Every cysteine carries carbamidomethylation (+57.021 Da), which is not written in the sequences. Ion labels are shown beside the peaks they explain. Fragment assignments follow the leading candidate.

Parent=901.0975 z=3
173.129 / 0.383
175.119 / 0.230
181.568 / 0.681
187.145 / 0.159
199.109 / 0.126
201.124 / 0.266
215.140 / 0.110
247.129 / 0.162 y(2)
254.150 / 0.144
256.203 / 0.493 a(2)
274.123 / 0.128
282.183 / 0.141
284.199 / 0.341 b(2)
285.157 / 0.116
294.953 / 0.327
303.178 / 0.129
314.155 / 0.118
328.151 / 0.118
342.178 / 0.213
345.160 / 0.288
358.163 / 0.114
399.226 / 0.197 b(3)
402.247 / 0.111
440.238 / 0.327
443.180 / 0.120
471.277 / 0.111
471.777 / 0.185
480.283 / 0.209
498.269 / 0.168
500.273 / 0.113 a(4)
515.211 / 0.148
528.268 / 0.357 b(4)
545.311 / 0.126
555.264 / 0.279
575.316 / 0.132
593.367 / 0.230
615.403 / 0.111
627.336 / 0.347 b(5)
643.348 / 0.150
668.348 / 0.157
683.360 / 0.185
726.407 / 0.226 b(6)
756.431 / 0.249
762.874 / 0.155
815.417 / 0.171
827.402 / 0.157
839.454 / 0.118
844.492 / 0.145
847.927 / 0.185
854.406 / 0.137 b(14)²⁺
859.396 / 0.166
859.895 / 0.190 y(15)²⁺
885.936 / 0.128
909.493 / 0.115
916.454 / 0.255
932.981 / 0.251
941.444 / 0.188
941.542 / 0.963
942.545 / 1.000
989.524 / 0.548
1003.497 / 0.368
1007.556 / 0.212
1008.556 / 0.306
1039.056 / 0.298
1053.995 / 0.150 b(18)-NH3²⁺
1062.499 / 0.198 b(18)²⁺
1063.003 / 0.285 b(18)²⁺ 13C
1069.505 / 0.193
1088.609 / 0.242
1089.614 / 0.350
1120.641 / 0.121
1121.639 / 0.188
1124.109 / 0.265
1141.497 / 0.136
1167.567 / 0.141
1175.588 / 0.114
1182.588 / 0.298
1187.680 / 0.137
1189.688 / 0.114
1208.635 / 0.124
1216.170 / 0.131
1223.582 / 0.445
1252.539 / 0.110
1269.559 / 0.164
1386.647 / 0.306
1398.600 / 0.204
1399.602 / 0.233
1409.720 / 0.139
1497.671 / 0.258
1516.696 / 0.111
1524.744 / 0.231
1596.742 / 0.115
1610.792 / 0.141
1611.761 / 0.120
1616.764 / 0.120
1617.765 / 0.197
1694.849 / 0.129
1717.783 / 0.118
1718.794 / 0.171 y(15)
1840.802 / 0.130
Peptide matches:
* K[Acetyl]IDEVVEQCEAHK[Acetyl]GSTLDIMSID (confidence 40%)
Measured neutral mass: 2700.271 Da

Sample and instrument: This one is from Saccharomyces cerevisiae. Sample details: material: cells; medium: medium lacking leucine and uracil. The digestion used trypsin. Instrument: Orbitrap Eclipse (fragmentation by HCD).